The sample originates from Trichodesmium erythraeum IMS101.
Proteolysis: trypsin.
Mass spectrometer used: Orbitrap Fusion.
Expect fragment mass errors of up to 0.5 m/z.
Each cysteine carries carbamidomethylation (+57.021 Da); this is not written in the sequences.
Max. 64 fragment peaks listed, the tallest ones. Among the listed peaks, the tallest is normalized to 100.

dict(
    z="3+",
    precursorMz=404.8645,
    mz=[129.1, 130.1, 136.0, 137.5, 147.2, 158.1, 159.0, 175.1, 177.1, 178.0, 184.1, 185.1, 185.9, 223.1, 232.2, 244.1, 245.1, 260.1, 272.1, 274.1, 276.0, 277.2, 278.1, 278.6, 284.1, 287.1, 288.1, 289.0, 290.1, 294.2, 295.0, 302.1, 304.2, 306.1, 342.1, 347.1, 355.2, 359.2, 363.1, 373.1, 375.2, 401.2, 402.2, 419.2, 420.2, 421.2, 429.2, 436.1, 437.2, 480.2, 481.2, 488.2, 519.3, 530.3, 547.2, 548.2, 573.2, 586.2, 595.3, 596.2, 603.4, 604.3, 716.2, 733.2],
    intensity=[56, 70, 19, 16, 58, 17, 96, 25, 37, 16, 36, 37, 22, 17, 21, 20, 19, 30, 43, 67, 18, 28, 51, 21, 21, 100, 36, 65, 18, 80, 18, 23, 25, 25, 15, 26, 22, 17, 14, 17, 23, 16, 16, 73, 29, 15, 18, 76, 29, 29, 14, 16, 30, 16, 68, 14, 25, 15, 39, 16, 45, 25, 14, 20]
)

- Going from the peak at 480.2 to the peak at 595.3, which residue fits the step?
  Taking the difference yields 115.1, in agreement with aspartate (D), residue mass 115.0.

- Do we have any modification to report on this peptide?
  No reportable modification.

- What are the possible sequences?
  FRDQADWFK [almost certain]

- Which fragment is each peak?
  - y1-H2O, 129.1
- y1, 147.2
- immonium W, 159.0
- b4++, 274.1
- b2-NH3, 287.1
- y2, 294.2
- b2, 304.2
- b3-H2O, 401.2
- b3, 419.2
- y3, 480.2
- b4, 547.2
- b4 isotope, 548.2
- y4, 595.3
- y4 isotope, 596.2
- b6, 733.2

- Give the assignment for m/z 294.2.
  The peak at m/z 294.2 is y2: the last 2 residues (FK), charge 1+.